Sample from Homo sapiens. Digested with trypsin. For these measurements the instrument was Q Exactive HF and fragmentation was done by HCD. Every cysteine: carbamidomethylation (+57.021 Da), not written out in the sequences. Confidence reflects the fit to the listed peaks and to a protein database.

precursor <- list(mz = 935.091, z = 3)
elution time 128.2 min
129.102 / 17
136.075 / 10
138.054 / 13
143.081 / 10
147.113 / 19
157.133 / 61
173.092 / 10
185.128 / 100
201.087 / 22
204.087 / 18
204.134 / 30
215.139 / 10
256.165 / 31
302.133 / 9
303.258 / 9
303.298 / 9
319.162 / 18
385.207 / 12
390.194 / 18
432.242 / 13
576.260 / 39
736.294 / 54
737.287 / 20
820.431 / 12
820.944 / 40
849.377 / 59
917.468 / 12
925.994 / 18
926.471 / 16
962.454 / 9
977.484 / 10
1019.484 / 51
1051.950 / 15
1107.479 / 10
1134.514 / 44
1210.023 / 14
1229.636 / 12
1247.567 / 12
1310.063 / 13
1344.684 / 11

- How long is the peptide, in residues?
  Its length is 27 residues.

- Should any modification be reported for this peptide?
  Yes. Mods: deamidation on N25.

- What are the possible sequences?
  LAAETSQGQHMGTDELDGLLCGEAN[Deamidated]GK - 99%

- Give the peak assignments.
  129.102 y1-H2O+, 143.081 int AA, 147.113 y1+, 157.133 a2+, 173.092 int AE-CO, 185.128 b2+, 201.087 int AE, 204.134 y2+, 256.165 b3+, 302.133 y3-NH3+, 319.162 y3+, 385.207 b4+, 390.194 y4+, 576.260 y6+, 736.294 y7+, 849.377 y8+, 962.454 y9+, 1019.484 y10+, 1051.950 y20++, 1107.479 y21-NH3++, 1134.514 y11+, 1210.023 y23++, 1310.063 y25++

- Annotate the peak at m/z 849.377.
  The peak at m/z 849.377 comes from y8+, that is, the last 8 residues (LCGEANGK), charge 1+.

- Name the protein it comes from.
  Catenin delta-2 (CTNND2, Q9UQB3), residues 775 to 801.

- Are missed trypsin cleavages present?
  No missed sites.

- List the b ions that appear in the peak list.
  b2, b3 and b4.